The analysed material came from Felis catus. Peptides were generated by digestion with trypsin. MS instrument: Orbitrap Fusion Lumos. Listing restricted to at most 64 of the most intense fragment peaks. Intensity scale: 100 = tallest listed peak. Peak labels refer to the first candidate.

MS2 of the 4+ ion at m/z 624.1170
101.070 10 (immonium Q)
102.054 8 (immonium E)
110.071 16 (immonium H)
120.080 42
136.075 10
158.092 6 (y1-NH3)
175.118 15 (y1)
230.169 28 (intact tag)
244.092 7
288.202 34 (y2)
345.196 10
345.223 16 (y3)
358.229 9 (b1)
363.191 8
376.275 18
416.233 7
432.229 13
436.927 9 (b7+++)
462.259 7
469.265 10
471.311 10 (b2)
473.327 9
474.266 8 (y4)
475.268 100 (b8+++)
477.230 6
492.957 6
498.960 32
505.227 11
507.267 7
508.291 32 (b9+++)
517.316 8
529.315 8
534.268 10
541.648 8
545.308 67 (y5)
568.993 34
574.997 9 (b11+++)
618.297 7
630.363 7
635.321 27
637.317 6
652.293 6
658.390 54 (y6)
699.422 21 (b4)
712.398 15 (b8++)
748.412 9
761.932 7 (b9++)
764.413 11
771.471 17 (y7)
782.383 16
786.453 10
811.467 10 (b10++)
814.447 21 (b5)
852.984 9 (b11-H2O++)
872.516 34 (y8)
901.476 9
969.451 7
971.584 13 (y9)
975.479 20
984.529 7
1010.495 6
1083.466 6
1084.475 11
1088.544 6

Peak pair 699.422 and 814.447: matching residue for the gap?
The residue matching the gap of 115.025 is aspartate (D), residue mass 115.027.

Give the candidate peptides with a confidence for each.
(tmt)-QLLDDHK(tmt)DVVTLLAEGLR
Probability: 99%
Probable second peptide in the scan: (tmt)-DSLLQDGEFTMDLR/3 at m/z 623.65, with 432.229 b2, 534.268 y4, 635.321 y5, 782.383 y6, 786.453 b5, 901.476 b6